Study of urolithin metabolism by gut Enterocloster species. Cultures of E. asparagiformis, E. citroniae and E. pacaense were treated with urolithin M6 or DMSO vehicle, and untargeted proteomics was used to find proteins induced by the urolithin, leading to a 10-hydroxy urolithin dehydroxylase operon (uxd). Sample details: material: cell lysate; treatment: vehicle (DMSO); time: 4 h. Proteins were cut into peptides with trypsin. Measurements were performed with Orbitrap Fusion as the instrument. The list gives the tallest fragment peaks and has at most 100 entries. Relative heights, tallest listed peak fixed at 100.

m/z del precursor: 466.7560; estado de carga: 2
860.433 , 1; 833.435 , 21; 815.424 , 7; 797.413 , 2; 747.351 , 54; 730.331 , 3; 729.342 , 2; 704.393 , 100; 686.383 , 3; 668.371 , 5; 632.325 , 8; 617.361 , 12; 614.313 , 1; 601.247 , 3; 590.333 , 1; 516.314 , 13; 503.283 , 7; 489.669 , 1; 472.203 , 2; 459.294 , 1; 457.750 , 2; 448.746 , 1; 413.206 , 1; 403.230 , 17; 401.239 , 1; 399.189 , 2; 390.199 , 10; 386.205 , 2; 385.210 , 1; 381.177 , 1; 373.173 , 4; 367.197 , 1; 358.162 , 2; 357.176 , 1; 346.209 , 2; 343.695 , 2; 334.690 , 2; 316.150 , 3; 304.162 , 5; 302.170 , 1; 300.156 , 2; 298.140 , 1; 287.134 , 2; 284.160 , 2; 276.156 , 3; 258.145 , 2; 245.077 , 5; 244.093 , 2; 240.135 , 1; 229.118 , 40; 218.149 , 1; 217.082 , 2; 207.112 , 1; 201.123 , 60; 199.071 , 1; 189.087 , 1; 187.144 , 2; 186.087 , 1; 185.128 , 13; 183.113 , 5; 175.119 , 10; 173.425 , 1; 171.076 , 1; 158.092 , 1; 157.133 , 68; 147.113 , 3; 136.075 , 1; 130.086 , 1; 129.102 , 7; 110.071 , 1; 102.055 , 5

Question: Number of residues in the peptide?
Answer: 8 amino acid residues.

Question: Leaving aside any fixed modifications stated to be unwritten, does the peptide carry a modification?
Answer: No modification to report.

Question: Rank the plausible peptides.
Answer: VESTIVER, 99%

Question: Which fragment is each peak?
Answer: 102.055 (Imm-E); 158.092 (y1-NH3); 171.076 (int. ST-H2O); 175.119 (y1); 189.087 (int. ST); 199.071 (int. ES-H2O); 201.123 (a2); 217.082 (int. ES); 229.118 (b2); 284.160 (int. STI-H2O); 287.134 (y2-NH3); 298.140 (b3-H2O); 302.170 (int. STI); 304.162 (y2); 316.150 (b3); 343.695 (y6-H2O 2+); 386.205 (y3-NH3); 399.189 (b4-H2O); 401.239 (int. STIV); 403.230 (y3); 457.750 (p-H2O 2+); 516.314 (y4); 617.361 (y5); 686.383 (y6-H2O); 704.393 (y6); 815.424 (y7-H2O); 833.435 (y7)

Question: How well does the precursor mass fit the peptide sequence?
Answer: The computed m/z is 466.7560; the error is therefore 0.0 ppm.

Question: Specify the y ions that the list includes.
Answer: y1, y2, y3, y4, y5, y6 and y7.